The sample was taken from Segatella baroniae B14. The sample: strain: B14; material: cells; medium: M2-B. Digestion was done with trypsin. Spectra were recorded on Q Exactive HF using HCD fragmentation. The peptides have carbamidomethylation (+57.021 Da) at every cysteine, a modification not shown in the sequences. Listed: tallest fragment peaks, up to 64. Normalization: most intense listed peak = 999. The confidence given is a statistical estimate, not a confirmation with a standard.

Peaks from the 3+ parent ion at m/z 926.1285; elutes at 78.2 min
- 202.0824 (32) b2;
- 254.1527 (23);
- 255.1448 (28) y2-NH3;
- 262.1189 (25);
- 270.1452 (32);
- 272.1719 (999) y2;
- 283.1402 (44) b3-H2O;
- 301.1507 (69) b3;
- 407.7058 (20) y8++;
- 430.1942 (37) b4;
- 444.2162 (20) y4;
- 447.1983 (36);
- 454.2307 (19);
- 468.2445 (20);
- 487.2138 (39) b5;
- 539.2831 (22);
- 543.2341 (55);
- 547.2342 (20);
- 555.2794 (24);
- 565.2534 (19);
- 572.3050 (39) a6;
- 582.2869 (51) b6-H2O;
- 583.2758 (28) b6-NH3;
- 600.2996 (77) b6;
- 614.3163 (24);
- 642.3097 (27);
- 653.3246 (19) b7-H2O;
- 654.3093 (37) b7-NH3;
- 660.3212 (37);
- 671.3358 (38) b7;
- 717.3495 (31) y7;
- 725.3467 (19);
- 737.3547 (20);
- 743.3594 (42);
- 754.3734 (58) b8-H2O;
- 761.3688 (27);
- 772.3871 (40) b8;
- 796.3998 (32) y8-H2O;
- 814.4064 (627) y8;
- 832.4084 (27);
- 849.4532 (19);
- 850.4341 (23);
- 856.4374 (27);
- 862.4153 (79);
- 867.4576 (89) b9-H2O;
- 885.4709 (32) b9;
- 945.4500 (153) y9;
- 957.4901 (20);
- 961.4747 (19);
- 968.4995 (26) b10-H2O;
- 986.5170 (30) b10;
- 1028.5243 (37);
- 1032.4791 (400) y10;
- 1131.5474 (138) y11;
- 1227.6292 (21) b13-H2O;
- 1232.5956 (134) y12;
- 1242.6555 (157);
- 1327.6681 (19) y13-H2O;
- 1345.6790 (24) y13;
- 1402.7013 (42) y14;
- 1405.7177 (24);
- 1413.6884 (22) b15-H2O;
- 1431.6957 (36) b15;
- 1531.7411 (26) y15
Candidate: NSVEGIATITSTAEGLTVSMPSSVGDPR (0.99)
Precursor error: +1.4 ppm; Share of listed intensity explained: 79%; Cleavages seen: 20 of 27; Species: Segatella baroniae; Neutral mass: 2775.364 Da; Order not shown by the fragments: N1-S2, S11-A13, S22-V24, G25-D26, P27-R28